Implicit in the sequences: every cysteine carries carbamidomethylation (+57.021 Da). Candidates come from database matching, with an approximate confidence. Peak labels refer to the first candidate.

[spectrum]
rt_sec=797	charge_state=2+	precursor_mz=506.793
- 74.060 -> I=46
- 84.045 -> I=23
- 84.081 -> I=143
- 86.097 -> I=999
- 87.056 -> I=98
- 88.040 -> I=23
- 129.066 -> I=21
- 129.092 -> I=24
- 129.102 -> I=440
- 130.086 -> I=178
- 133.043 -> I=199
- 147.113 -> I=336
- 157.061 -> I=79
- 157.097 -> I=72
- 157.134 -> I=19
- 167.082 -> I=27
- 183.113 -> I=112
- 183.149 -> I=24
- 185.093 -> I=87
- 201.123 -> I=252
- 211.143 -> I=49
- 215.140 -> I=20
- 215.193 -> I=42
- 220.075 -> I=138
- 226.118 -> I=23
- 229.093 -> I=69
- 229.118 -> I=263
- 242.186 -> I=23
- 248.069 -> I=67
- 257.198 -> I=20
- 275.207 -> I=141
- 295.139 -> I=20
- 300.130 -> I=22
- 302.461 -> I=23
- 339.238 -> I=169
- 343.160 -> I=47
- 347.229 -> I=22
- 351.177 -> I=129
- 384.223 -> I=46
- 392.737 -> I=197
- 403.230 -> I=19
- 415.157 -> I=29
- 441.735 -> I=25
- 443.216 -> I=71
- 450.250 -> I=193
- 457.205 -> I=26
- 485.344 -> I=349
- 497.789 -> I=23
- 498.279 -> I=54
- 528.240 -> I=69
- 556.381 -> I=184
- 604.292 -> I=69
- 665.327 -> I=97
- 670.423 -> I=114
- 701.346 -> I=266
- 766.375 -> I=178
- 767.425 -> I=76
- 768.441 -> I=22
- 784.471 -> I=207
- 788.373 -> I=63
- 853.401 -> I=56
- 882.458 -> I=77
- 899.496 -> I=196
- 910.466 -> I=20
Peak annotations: y1 +K = 147.113; y2 +K = 275.207; y4 +PL = 485.344; y5 +A = 556.381; y6 +N = 670.423; y7 +N = 784.471; y7 2+ = 392.737; y8 +D = 899.496; y8 2+ = 450.250; b2 +LD = 229.118; b3 +N = 343.160; b4 +N = 457.205; b5 +A = 528.240; y1-H2O = 129.102; y1-NH3 = 130.086; y2-H2O = 257.198; y7-NH3 2+ = 384.223; y8-NH3 2+ = 441.735; a2 = 201.123; parent-H2O 2+ = 497.789; parent-NH3 2+ = 498.279; internal PL-CO = 183.149; internal PL = 211.143; internal NN = 229.093; internal LK = 242.186; internal NNA = 300.130; internal PLK = 339.238; internal DNNA = 415.157; immonium K-NH3 = 84.081; immonium L/I = 86.097; immonium N = 87.056; immonium D = 88.040
Rank 1: LDNNAPLKK
Est. probability: 99%
Modifications: none
Intensity explained: 69%
Backbone bonds with an ion: 7 of 8
From protein: Isocitrate dehydrogenase [NADP] (A0A7M7GAJ9)
Precursor neutral mass: 1011.571 Da
Residues whose order the peaks leave open: P6-L7
Probably co-isolated: CSTCGTSLK, charge 2, m/z 507.22; its peaks: b2 = 248.069; y3 = 347.229; y6 = 665.327; y7 = 766.375; y8 = 853.401

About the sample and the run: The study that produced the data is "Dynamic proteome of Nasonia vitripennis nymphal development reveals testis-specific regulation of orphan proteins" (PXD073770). Taxon: Nasonia vitripennis. Proteins were cut into peptides with trypsin. Acquisition was done on Q Exactive HF.